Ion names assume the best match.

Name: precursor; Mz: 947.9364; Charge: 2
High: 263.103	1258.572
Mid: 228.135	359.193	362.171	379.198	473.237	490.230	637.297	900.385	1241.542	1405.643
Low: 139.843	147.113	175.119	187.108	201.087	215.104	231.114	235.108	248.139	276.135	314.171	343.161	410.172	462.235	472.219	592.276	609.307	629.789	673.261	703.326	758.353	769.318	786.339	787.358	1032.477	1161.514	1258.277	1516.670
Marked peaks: y1 +K = 147.113, y3 +PD = 359.193, y4 +N = 473.237, y8 = 1032.477, y9 +E = 1161.514, y10 +P = 1258.572, y10^2 = 629.789, y11 +F = 1405.643, y11^2 = 703.326, b2 +FD = 263.103, b3 +V = 362.171, b4 +Q = 490.230, b5 +F = 637.297, y6-NH3 = 787.358, y10-NH3 = 1241.542, y12-NH3 = 1516.670, y12-H2O^2 = 758.353, b4-H2O = 472.219, a2 = 235.108, a4 = 462.235, a5 = 609.307, internal-DV-CO = 187.108, internal-DV = 215.104, internal-VQ = 228.135, internal-QF-CO = 248.139, internal-QF = 276.135, internal-DVQ = 343.161, internal-PENNW(+31.99) = 673.261, internal-PENNW(+31.99)I = 786.339
ID: FDVQFPENNW(+31.99)INPDK
Certainty: strong
Also possible: none close
Chemical formula: C86H119N21O28
Monoisotopic mass: 1893.8533 Da
Error: +2.6 ppm
Explained intensity: 85%
Observed mass: 1893.858 Da
Residues the ladder does not order: F1-D2, N8-I11, P13-D14

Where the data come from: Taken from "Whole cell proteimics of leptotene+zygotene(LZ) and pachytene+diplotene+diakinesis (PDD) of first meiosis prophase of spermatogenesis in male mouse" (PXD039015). Sample origin: Mus musculus. The protein sample was treated with trypsin for digestion. The spectra come from Q Exactive Plus, and fragmentation was by HCD.